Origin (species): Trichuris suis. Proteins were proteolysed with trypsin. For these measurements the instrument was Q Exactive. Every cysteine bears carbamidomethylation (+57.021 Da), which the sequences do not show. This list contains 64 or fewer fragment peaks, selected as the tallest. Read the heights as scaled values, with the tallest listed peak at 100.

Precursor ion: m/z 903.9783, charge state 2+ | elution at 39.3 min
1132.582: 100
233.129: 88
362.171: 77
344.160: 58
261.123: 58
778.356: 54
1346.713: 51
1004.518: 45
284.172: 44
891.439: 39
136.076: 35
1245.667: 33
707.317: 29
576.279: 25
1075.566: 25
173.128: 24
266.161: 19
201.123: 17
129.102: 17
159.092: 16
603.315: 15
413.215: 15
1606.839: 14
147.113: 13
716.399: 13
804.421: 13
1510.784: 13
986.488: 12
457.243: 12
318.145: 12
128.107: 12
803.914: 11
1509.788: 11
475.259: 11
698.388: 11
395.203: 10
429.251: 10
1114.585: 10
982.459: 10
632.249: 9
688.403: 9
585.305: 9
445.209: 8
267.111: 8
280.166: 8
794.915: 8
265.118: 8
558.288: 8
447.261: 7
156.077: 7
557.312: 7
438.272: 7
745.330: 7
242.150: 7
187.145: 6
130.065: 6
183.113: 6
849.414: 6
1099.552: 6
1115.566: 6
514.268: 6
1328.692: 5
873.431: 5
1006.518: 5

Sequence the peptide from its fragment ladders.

The uncharged mass of the precursor at m/z 903.9783 (2+) is 1805.942 Da.

y ladder, starting at 19.018 for water plus a proton, read from the C-terminus:
y1 147.113: +128.095 = K
y2 284.172: +137.059 = H
y3 413.215: +129.043 = E
y4 576.279: +163.064 = Y
y5 707.317: +131.038 = M
y6 778.356: +71.039 = A
y7 891.439: +113.083 = L/I
y8 1004.518: +113.079 = L/I
y9 1075.566: +71.048 = A
y10 1132.582: +57.016 = G
y11 1245.667: +113.085 = L/I
y12 1346.713: +101.046 = T
y13 1509.788: +163.075 = Y
y14 1606.839: +97.051 = P
Between the last y ion and the whole peptide (MH+): 200.11 = a gap consistent with L/I + S, or T + V

So far the sequence reads [gap 200.11]PYTLGALLAMYEHK, with masses in place of the unread parts. L = Leu or Ile.

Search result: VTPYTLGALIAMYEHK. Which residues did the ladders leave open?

200.11 Da is VT, whose residues add up to 200.116.
The peptide's calculated mass is 1805.939 Da.

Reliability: 0.99
Fragment annotation: 1132.582 -> y10; 233.129 -> int. PY-CO; 362.171 -> int. TPY; 344.160 -> int. TPY-H2O; 261.123 -> int. PY; 778.356 -> y6; 1346.713 -> y12; 1004.518 -> y8; 284.172 -> y2; 891.439 -> y7; 136.076 -> imm Y; 1245.667 -> y11; 707.317 -> y5; 576.279 -> y4; 1075.566 -> y9; 173.128 -> a2; 266.161 -> y2-H2O; 201.123 -> b2; 129.102 -> y1-H2O; 603.315 -> int. PYTLGA; 413.215 -> y3; 1606.839 -> y14; 147.113 -> y1; 804.421 -> y14^2+ 13C; 1510.784 -> y13 13C; 803.914 -> y14^2+; 1509.788 -> y13; 475.259 -> int. PYTL; 395.203 -> y3-H2O; 429.251 -> int. LIAM; 267.111 -> int. EH; 280.166 -> b3-H2O; 794.915 -> y14-H2O^2+; 265.118 -> int. YT; 242.150 -> int. LGA; 183.113 -> b2-H2O; 1115.566 -> y10-NH3; 873.431 -> y7-H2O